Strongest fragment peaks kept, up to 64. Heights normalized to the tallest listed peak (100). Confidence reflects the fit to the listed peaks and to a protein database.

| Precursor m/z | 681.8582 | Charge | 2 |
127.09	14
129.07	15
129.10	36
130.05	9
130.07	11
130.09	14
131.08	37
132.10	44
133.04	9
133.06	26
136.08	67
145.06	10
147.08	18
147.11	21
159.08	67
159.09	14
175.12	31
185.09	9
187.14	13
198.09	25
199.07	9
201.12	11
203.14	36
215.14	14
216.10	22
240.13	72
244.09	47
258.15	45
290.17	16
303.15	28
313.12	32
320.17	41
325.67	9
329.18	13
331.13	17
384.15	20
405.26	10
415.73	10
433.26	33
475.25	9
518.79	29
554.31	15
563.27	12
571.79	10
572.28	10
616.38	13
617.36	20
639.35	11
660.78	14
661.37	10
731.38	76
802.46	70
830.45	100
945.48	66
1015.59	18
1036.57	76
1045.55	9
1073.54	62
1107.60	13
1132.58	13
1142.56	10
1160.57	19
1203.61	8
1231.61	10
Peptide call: YRLPSNVDQSAL, probability 99%
Elemental formula: C59H95N17O20; Monoisotopic mass: 1361.6939 Da; Error: +5.8 ppm; Bonds covered: 8 of 11; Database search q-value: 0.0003; Source protein: Alpha-crystallin A chain (CRYAA, P02489); Position in protein: 118-129; Protein's organism: Homo sapiens; Measured neutral mass: 1361.702 Da; Residues whose order the peaks leave open: Y1-R2, P4-N6
Peak annotations: 132.10 = y1 | 136.08 = immonium Y | 203.14 = y2 | 290.17 = y3 | 303.15 = b2-NH3 | 313.12 = int DQS-H2O | 320.17 = b2 | 331.13 = int DQS | 405.26 = a3 | 415.73 = b7^2 | 433.26 = b3 | 571.79 = b10-H2O^2 | 572.28 = b10-NH3^2 | 731.38 = b6 | 802.46 = a7 | 830.45 = b7 | 945.48 = b8 | 1045.55 = a9 | 1073.54 = b9 | 1132.58 = a10 | 1142.56 = b10-H2O | 1160.57 = b10 | 1203.61 = a11 | 1231.61 = b11

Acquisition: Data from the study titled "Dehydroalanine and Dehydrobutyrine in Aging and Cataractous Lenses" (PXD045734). Source organism: Homo sapiens. The peptides come from proteins digested with trypsin. Precursors were fragmented using HCD; instrument: Q Exactive.